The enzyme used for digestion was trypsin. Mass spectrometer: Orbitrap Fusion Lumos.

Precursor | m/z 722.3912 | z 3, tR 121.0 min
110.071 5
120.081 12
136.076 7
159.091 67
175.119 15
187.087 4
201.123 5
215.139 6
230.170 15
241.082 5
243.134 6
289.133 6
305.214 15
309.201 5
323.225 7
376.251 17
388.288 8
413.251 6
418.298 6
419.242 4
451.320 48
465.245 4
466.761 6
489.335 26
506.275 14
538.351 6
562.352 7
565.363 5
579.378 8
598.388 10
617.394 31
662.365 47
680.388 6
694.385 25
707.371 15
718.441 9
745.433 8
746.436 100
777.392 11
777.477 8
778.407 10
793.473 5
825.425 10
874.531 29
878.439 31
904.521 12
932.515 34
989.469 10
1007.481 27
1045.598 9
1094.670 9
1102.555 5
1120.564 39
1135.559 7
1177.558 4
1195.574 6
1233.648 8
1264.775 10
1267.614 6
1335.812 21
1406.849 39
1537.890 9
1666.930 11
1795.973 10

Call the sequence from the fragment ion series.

Precursor m/z = 722.3912, charge = 3+, neutral mass = 2164.152 Da.

We read the y series from the C-terminus, starting from water plus a proton (19.018):
y1 175.119: +156.101 = R
y3 419.242: +244.123 = tentatively F + P, or L/I + M, order unknown
y4 506.275: +87.033 = S
y? 662.365: +156.090 = tentatively R, or G + V, order unknown
y? 777.392: +115.027 = D
y? 878.439: +101.047 = T
y? 1007.481: +129.042 = E
y? 1120.564: +113.083 = L/I
y? 1233.648: +113.084 = L/I
Interval from the last y ion to the full peptide (MH+): 931.51 = an unresolved gap

b ions read from the N-terminal end; the starting point is a proton (1.007):
b1 376.251: +375.244 = A with the terminal +304.21
b2 489.335: +113.084 = L/I
b3 617.394: +128.059 = Q
b4 746.436: +129.042 = E
b5 932.515: +186.079 = W
b6 1045.598: +113.083 = L/I

What the steps support is (tmtpro)-ALQEWLLETD(156.090 Da)S(244.123 Da)R; they leave the rest open. Each L may be isoleucine.

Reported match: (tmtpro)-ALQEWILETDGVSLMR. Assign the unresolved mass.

GV accounts for the 156.090 gap (calc. 156.090).
LM accounts for the 244.123 gap (calc. 244.125).
Total: 2164.152 Da calculated, 2164.152 Da from the precursor.

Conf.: near certain
What each peak is:
159.091: W immonium
175.119: y1
201.123: int SL
215.139: int LE-CO
243.134: int LE
289.133: y2-NH3
305.214: whole tag
376.251: b1
413.251: int WIL
419.242: y3
489.335: b2
506.275: y4
617.394: b3
662.365: y6
718.441: a4
746.436: b4
777.392: y7
878.439: y8
904.521: a5
932.515: b5
989.469: y9-H2O
1007.481: y9
1045.598: b6
1102.555: y10-H2O
1120.564: y10
1233.648: y11
Likely also present: (tmtpro)-GFGGAMTDATALNILALSPPTQK(tmtpro), 4+, precursor 721.40. Ions: y1 451.320, y2 579.378, b5 694.385, y4 777.477, b6 825.425, y5 874.531